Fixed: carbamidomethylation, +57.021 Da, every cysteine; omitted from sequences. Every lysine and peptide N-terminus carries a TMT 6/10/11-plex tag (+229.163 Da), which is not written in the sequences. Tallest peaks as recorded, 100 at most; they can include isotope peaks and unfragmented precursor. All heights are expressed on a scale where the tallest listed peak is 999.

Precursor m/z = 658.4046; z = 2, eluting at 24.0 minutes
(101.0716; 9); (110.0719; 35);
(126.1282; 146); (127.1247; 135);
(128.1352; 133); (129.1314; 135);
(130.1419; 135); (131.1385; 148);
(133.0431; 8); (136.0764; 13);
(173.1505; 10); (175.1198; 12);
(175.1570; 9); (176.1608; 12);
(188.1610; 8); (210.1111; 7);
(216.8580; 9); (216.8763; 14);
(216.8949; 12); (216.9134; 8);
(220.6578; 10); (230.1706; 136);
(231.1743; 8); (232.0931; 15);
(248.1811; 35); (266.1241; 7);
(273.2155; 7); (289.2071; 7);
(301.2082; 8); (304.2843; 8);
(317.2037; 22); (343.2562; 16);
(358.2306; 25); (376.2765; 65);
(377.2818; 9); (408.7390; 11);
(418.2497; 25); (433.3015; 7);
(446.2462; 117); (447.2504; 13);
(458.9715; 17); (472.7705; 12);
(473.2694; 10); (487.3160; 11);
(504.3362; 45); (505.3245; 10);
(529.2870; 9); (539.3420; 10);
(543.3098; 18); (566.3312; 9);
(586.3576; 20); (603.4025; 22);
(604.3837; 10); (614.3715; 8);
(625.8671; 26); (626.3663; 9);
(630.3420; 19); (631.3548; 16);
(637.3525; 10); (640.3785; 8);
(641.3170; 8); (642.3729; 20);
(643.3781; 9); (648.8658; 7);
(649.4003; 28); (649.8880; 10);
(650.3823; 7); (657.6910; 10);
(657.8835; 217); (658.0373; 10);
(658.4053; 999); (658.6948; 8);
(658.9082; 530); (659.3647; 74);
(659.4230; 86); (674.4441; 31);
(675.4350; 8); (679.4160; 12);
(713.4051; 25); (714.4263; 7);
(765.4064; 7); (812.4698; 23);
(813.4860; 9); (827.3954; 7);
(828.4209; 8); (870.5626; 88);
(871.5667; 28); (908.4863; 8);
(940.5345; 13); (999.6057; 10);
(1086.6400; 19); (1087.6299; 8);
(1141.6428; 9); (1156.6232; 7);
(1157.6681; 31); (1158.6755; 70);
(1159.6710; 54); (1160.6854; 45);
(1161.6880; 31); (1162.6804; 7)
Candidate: SEPVAVQK
Probability correct: 99%
Calculated monoisotopic mass: 1314.7913 Da
Mass error: +2.5 ppm
Intensity explained: 71%
Bond coverage: 6 of 7
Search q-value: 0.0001
Observed mass: 1314.795 Da
Residues whose order the peaks leave open: P3-V4
Annotated peaks: 101.0716 = Imm-Q; 126.1282 = reporter ion; 127.1247 = reporter ion; 128.1352 = reporter ion; 129.1314 = reporter ion; 130.1419 = reporter ion; 131.1385 = reporter ion; 230.1706 = tag ion; 231.1743 = tag ion 13C; 289.2071 = a1; 317.2037 = b1; 376.2765 = y1; 377.2818 = y1 13C; 418.2497 = a2; 446.2462 = b2; 447.2504 = b2 13C; 504.3362 = y2; 603.4025 = y3; 614.3715 = a4; 642.3729 = b4; 643.3781 = b4 13C; 649.4003 = precursor-H2O^2; 649.8880 = precursor-NH3^2; 658.4053 = precursor^2; 658.9082 = precursor^2 13C; 674.4441 = y4; 713.4051 = b5; 812.4698 = b6; 870.5626 = y6; 871.5667 = y6 13C; 940.5345 = b7; 999.6057 = y7

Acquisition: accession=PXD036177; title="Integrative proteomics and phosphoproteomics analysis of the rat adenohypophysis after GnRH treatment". The sample was sourced from Rattus norvegicus. Recorded for this sample: material: adenohypophysis; multiplexed conditions: negative control and GnRH (gonadorelin) treated. Digestion was done with trypsin. Mass spectrometer Q Exactive HF, fragmentation HCD.